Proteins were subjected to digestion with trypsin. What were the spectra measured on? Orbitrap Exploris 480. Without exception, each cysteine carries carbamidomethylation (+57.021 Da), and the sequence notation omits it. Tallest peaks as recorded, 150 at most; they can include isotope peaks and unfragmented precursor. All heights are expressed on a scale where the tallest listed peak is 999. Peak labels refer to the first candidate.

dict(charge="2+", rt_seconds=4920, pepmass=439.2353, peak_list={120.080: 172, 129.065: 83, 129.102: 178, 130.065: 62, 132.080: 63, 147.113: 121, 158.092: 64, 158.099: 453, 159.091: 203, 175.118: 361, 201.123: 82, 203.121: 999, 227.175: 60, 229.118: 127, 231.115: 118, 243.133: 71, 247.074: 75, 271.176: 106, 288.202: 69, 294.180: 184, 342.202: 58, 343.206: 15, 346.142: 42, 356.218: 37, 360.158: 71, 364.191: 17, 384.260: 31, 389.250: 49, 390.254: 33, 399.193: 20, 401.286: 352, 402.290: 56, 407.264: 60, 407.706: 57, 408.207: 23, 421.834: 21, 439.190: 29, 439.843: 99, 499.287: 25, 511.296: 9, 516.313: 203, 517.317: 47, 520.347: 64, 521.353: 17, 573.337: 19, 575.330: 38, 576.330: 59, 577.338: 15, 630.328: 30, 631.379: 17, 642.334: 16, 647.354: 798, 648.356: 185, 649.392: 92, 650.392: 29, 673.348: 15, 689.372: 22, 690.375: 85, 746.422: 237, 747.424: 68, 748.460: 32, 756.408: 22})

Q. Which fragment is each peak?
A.
mz,ion
175.118,y1 +R
288.202,y2 +L
401.286,y3 +I
516.313,y4 +D
647.354,y5 +M
746.422,y6 +V
231.115,b2 +MV
158.092,y1-NH3
271.176,y2-NH3
384.260,y3-NH3
499.287,y4-NH3
630.328,y5-NH3
203.121,a2
201.123,int. DI-CO
227.175,int. IL
229.118,int. DI
247.074,int. MD
342.202,int. DIL
346.142,int. VMD
360.158,int. MDI
343.206,int. DIL isotope
402.290,y3 isotope
517.317,y4 isotope
648.356,y5 isotope
747.424,y6 isotope

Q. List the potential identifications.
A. MVMDILR (confidence 99%)

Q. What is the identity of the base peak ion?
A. The ion a2 accounts for m/z 203.121: the first 2 residues (MV), charge 1+, minus CO.

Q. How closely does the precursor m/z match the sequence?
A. The computed m/z is 439.2353; the error is therefore -0.1 ppm.

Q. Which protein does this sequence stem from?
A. Far upstream element-binding protein 2 (KHSRP, Q92945, Homo sapiens), residues 298 to 304 (shared; other genes: 1).